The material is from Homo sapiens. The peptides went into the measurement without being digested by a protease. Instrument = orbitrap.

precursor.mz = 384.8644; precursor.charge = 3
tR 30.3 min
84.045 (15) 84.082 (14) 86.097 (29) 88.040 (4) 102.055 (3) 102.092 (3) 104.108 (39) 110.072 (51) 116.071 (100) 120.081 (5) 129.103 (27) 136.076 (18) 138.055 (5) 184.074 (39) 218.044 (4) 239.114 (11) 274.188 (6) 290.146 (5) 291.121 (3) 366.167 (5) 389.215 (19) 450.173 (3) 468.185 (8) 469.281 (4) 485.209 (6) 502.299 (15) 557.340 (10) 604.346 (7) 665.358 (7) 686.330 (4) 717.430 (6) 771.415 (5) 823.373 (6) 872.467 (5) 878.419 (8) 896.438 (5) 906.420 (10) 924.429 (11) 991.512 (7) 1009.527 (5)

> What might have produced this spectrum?
1. HTNDQARTLP | 0.99

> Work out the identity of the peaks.
116.07 (y1) | 557.34 (y5) | 239.11 (b2) | 468.19 (b4) | 823.37 (b7) | 924.43 (b8) | 469.28 (y4-NH3) | 450.17 (b4-H2O) | 906.42 (b8-H2O) | 896.44 (a8) | 84.05 (immonium Q-NH3) | 86.10 (immonium L/I) | 88.04 (immonium D) | 110.07 (immonium H)